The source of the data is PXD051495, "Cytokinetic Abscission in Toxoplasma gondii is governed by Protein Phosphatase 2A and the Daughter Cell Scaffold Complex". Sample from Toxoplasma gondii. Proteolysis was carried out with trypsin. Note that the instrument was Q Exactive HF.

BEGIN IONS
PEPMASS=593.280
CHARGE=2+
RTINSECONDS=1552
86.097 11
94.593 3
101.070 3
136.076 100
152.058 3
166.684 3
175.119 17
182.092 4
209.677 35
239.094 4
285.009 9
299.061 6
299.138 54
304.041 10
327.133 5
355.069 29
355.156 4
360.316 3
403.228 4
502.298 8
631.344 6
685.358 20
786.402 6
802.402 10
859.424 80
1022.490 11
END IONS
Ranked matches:
1. YYGGNEVIDR | 99%
Mods: none
Molecular formula: C52H76N14O18
Taxon: Toxoplasma gondii
Precursor neutral mass: 1184.545 Da
Order taken from the database: G4-N5, I8-D9
Fragment assignments:
Y immonium: 136.076
y8: 859.424
a2: 299.138
y1: 175.119
L/I immonium: 86.097
y9: 1022.490
y7: 802.402
y4: 502.298
y5: 631.344
b2: 327.133
y3: 403.228